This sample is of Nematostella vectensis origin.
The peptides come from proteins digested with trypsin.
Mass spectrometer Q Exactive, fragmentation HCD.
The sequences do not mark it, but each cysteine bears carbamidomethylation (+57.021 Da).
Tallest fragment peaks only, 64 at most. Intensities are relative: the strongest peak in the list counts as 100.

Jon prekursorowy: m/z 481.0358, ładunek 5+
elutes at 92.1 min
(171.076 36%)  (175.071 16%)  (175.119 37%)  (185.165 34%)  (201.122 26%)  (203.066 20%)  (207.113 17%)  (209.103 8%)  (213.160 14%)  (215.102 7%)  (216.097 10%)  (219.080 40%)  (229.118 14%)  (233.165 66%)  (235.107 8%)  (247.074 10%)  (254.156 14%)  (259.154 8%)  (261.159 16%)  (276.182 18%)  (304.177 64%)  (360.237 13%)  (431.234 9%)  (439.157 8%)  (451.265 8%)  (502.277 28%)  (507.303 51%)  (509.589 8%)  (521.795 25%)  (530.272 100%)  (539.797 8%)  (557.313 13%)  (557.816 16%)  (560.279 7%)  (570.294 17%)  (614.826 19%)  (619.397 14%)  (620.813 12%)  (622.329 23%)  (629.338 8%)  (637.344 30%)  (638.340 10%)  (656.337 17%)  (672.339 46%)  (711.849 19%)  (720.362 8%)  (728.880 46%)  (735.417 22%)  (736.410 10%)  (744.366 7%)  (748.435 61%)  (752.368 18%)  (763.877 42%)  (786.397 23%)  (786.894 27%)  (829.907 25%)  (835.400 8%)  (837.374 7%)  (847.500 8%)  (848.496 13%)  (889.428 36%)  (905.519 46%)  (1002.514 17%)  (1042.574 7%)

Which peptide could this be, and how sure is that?
RFPEVDMSQATHIHDWYLR 99%

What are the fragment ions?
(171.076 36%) [none]  (175.071 16%) [none]  (175.119 37%) [y1]  (185.165 34%) [none]  (201.122 26%) [none]  (203.066 20%) [none]  (207.113 17%) [none]  (209.103 8%) [none]  (213.160 14%) [none]  (215.102 7%) [none]  (216.097 10%) [none]  (219.080 40%) [none]  (229.118 14%) [none]  (233.165 66%) [none]  (235.107 8%) [none]  (247.074 10%) [none]  (254.156 14%) [none]  (259.154 8%) [none]  (261.159 16%) [none]  (276.182 18%) [a2]  (304.177 64%) [b2]  (360.237 13%) [none]  (431.234 9%) [none]  (439.157 8%) [none]  (451.265 8%) [y3]  (502.277 28%) [a4]  (507.303 51%) [none]  (509.589 8%) [y12+++]  (521.795 25%) [none]  (530.272 100%) [b4]  (539.797 8%) [none]  (557.313 13%) [none]  (557.816 16%) [none]  (560.279 7%) [none]  (570.294 17%) [y8++]  (614.826 19%) [none]  (619.397 14%) [none]  (620.813 12%) [y9++]  (622.329 23%) [none]  (629.338 8%) [b5]  (637.344 30%) [y4]  (638.340 10%) [none]  (656.337 17%) [y10++]  (672.339 46%) [none]  (711.849 19%) [y11-NH3++]  (720.362 8%) [y11++]  (728.880 46%) [none]  (735.417 22%) [none]  (736.410 10%) [none]  (744.366 7%) [b6]  (748.435 61%) [none]  (752.368 18%) [y5]  (763.877 42%) [y12++]  (786.397 23%) [none]  (786.894 27%) [none]  (829.907 25%) [none]  (835.400 8%) [none]  (837.374 7%) [none]  (847.500 8%) [none]  (848.496 13%) [none]  (889.428 36%) [y6]  (905.519 46%) [none]  (1002.514 17%) [y7]  (1042.574 7%) [none]